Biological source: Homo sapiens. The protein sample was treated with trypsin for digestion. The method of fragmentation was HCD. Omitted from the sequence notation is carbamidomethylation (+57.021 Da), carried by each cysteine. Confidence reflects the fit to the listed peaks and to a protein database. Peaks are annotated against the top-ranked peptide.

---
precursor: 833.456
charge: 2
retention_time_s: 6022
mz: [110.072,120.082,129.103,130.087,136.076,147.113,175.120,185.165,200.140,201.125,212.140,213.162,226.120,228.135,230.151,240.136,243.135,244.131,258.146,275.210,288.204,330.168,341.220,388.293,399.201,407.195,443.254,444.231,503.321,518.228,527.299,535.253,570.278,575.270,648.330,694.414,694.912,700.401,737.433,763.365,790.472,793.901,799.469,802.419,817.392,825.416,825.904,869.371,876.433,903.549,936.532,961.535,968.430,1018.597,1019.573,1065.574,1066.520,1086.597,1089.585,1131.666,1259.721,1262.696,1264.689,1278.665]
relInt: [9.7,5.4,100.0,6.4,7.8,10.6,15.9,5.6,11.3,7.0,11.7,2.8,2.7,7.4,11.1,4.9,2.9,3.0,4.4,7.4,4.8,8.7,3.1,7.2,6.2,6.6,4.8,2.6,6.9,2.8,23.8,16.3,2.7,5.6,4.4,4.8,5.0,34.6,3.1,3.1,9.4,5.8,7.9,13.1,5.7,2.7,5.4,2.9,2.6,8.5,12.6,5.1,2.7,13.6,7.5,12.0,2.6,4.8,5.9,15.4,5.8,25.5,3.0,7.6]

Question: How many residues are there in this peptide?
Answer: Residue count: 14.

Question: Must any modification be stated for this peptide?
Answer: No modification to report.

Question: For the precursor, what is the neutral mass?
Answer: A neutral mass of 1664.897 Da follows from (m/z − 1.00728) × 2.

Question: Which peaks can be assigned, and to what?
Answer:
- y1 +K, 147.113
- y2 +K, 275.210
- y3 +L, 388.293
- y4 +D, 503.321
- y7 +STV, 790.472
- y8 +L, 903.549
- y9 +D, 1018.597
- y10 +I, 1131.666
- y11 +Q, 1259.721
- y12++ +K, 694.414
- b3 +YDK, 407.195
- b4 +Q, 535.253
- b5 +I, 648.330
- b6 +D, 763.365
- b7 +L, 876.433
- y1-H2O, 129.103
- y1-NH3, 130.087
- b4-NH3, 518.228
- imm(Y), 136.076
- y12++ isotope, 694.912

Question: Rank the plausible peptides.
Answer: YDKQIDLSTVDLKK - 0.90

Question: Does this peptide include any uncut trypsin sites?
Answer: 2 missed, following K3 and K13.

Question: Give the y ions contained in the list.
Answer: y1, y2, y3, y4, y7, y8, y9, y10, y11 and y12.

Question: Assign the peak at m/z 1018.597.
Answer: m/z 1018.597 represents y9, namely the last 9 residues (DLSTVDLKK), charge 1+.

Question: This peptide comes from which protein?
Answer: Mesencephalic astrocyte-derived neurotrophic factor (MANF, P55145), residues 121 to 134.